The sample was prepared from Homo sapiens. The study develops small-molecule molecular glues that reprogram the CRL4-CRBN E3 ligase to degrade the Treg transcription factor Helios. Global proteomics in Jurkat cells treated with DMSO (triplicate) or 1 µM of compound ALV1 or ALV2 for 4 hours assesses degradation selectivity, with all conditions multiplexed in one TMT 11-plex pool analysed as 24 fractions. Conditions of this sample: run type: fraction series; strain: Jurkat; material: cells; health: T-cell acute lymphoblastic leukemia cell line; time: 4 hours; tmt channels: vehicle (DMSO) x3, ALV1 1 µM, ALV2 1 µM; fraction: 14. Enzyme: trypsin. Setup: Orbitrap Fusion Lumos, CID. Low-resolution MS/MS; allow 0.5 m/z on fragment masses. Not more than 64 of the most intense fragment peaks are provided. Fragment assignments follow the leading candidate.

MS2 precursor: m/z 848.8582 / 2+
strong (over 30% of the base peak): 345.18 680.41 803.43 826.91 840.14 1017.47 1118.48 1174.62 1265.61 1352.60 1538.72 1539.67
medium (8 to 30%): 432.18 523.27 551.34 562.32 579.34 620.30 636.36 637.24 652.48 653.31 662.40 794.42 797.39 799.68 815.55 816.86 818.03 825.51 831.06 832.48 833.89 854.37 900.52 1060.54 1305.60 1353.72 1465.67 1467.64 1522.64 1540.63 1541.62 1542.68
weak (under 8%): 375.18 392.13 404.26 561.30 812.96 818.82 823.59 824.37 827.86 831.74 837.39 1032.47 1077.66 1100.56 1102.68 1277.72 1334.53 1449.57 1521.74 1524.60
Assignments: 392.13 y3 +C(cam)GR; 523.27 y4 +M; 797.39 y6 +C(cam)N; 854.37 y7 +G; 1017.47 y8 +Y; 1118.48 y9 +T; 1265.61 y10 +F; 1352.60 y11 +S; 345.18 b1 +(tmt)-D; 432.18 b2 +S; 579.34 b3 +F; 680.41 b4 +T; 900.52 b6 +YG; 1060.54 b7 +C(cam); 1174.62 b8 +N; 1305.60 b9 +M; 1465.67 b10 +C(cam); 1522.64 b11 +G; 375.18 y3-NH3; 620.30 y5-NH3; 837.39 y7-NH3; 1100.56 y9-H2O; 1334.53 y11-H2O; 561.30 b3-H2O; 562.32 b3-NH3; 662.40 b4-H2O; 825.51 b5-H2O; 404.26 a2; 551.34 a3; 652.48 a4; 815.55 a5; 1032.47 a7; 1277.72 a9; 840.14 prec-H2O²⁺; 1353.72 y11 iso1
Best hit: (tmt)-DSFTYGC(cam)NMC(cam)GR (prob. 99%)
Mods: a TMT 6/10/11-plex tag on the N-terminus, carbamidomethylation on C7 and carbamidomethylation on C10 | Molecular formula: C66[13C]4H106N19[15N]O23S3 | Theoretical neutral mass: 1695.7006 Da | Error: +0.7 ppm | Share of listed intensity explained: 61% | Source protein: Zinc finger protein 217 (ZNF217, O75362) | Residues: 152-163